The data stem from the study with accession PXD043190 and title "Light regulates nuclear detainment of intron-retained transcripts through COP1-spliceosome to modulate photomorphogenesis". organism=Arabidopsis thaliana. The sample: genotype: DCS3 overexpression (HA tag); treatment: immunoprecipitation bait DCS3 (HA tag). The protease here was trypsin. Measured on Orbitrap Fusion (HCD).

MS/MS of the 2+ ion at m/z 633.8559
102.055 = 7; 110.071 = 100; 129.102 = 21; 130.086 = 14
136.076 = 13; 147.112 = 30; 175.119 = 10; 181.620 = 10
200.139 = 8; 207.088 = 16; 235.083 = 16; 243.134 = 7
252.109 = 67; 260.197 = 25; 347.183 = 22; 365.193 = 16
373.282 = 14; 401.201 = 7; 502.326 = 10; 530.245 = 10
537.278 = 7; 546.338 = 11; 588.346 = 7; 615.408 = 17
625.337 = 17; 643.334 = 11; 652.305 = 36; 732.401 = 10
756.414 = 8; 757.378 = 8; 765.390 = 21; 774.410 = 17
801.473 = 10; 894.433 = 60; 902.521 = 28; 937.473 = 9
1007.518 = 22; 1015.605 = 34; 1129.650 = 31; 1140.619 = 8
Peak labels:
- 147.112: y1
- 260.197: y2
- 373.282: y3
- 502.326: y4
- 615.408: y5
- 801.473: y7
- 902.521: y8
- 1015.605: y9
- 1129.650: y10
- 252.109: b2
- 365.193: b3
- 537.278: b5
- 652.305: b6
- 765.390: b7
- 894.433: b8
- 1007.518: b9
- 129.102: y1-H2O
- 130.086: y1-NH3
- 235.083: b2-NH3
- 347.183: b3-H2O
- 243.134: int IE
- 401.201: int ITAD
- 102.055: Imm-E
- 110.071: Imm-H
Proposed peptides:
1) HNITADIELIK - 0.99
Modifications: none; Calculated mass: 1265.6980 Da; Mass error: -0.6 ppm; Backbone bonds with an ion: 10 of 10; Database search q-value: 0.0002; Observed mass: 1265.697 Da; Residues whose order the peaks leave open: none